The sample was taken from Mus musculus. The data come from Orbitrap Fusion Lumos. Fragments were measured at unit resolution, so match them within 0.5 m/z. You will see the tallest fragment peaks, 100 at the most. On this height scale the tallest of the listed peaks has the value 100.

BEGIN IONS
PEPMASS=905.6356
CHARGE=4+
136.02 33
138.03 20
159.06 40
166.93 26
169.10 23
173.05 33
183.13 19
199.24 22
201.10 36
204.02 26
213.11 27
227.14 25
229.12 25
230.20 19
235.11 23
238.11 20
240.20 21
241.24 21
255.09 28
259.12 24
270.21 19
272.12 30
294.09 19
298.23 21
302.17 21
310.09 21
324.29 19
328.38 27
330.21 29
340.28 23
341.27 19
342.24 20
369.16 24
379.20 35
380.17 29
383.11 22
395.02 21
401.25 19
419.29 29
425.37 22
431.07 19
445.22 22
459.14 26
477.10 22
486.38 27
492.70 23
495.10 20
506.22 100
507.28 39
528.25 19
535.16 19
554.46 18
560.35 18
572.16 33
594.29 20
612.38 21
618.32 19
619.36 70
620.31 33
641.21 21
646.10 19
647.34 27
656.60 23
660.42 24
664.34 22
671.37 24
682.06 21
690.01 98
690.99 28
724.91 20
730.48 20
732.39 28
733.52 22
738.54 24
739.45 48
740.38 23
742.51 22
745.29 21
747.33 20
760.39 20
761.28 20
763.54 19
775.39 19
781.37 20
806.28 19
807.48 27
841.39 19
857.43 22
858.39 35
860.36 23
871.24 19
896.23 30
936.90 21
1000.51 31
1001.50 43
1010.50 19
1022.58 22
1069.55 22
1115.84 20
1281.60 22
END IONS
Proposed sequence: none found
Observed mass: 3618.513 Da